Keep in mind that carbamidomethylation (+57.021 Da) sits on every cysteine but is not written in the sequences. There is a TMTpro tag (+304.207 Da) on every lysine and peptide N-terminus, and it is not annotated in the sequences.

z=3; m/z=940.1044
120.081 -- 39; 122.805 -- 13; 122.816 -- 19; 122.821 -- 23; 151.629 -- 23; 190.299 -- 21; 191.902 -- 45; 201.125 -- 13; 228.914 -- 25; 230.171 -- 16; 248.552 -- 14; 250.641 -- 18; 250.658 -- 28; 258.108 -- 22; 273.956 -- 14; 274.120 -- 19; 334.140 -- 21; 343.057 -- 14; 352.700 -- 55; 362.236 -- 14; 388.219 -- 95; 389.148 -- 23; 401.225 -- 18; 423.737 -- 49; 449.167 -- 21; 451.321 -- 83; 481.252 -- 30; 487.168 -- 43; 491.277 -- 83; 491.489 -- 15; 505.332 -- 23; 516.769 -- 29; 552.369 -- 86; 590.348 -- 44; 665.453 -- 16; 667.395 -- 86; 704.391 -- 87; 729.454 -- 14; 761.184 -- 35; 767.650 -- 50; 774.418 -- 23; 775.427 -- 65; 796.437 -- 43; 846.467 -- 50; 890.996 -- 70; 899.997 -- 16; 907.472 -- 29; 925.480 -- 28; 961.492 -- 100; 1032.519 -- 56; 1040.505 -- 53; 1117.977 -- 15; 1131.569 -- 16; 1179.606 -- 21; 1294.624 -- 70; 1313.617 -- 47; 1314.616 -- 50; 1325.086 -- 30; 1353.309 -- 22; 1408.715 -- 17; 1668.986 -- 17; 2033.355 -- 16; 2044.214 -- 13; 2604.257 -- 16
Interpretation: GEVNAADAFDIGS(ph)FDEEDTK [confident, 99%]
Molecular formula: C106[13C]14H183N24[15N]4O47P; Theoretical neutral mass: 2817.2879 Da; Matched intensity: 53%; Precursor neutral mass: 2817.291 Da; Residues whose order the peaks leave open: I11-F14
Explained peaks:
120.081 -- 39 imm(F); 122.805 -- 13 ?; 122.816 -- 19 ?; 122.821 -- 23 ?; 151.629 -- 23 ?; 190.299 -- 21 ?; 191.902 -- 45 ?; 201.125 -- 13 ?; 228.914 -- 25 ?; 230.171 -- 16 ?; 248.552 -- 14 ?; 250.641 -- 18 ?; 250.658 -- 28 ?; 258.108 -- 22 internal AAD; 273.956 -- 14 ?; 274.120 -- 19 ?; 334.140 -- 21 internal DAF; 343.057 -- 14 ?; 352.700 -- 55 ?; 362.236 -- 14 b1; 388.219 -- 95 ?; 389.148 -- 23 ?; 401.225 -- 18 ?; 423.737 -- 49 ?; 449.167 -- 21 internal DAFD; 451.321 -- 83 y1; 481.252 -- 30 ?; 487.168 -- 43 ?; 491.277 -- 83 b2; 491.489 -- 15 ?; 505.332 -- 23 ?; 516.769 -- 29 ?; 552.369 -- 86 y2; 590.348 -- 44 b3; 665.453 -- 16 ?; 667.395 -- 86 y3; 704.391 -- 87 b4; 729.454 -- 14 ?; 761.184 -- 35 ?; 767.650 -- 50 ?; 774.418 -- 23 ?; 775.427 -- 65 b5; 796.437 -- 43 y4; 846.467 -- 50 b6; 890.996 -- 70 ?; 899.997 -- 16 ?; 907.472 -- 29 y5-H2O; 925.480 -- 28 y5; 961.492 -- 100 b7; 1032.519 -- 56 b8; 1040.505 -- 53 y6; 1117.977 -- 15 ?; 1131.569 -- 16 ?; 1179.606 -- 21 b9; 1294.624 -- 70 b10; 1313.617 -- 47 y9-H3PO4; 1314.616 -- 50 y9-H3PO4 isotope; 1325.086 -- 30 ?; 1353.309 -- 22 ?; 1408.715 -- 17 ?; 1668.986 -- 17 ?; 2033.355 -- 16 ?; 2044.214 -- 13 ?; 2604.257 -- 16 ?

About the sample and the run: The sample analysed here came from Mus musculus. Experimental condition: material: whole brain; time: postnatal day 21; extract: phosphopeptide immunoaffinity enrichment. The sample was digested using trypsin. MS instrument: Orbitrap Fusion | fragmentation: HCD.